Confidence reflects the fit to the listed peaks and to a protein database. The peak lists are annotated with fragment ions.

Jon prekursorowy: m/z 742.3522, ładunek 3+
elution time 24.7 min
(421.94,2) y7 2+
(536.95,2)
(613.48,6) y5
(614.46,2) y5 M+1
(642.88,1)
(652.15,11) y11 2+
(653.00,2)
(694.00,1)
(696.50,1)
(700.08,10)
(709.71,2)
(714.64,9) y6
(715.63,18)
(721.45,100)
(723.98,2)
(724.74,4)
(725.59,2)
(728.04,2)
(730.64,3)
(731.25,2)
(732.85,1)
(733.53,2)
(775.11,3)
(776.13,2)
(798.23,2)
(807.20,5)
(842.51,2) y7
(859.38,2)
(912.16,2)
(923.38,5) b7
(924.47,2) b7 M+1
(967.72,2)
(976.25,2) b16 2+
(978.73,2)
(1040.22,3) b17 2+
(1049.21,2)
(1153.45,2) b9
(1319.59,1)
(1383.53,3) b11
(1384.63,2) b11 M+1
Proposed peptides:
- IRDEM[+15.9949]M[+15.9949]DTETEKTPLQQK, 0.99
Monoisotopic mass: 2224.0351 Da
Matched intensity: 22%
Measured neutral mass: 2224.035 Da
Stretches of unproven order: I1-D7, T8-E9, T10-E11, P14-Q16

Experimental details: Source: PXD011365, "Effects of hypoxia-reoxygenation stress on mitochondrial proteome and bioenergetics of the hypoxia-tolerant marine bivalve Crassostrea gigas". Origin (species): Magallana gigas. Recorded for this sample: material: gill mitochondria. The protease here was trypsin. The experiment used CID for fragmentation. Fragments were measured at unit resolution, so match them within 0.5 m/z.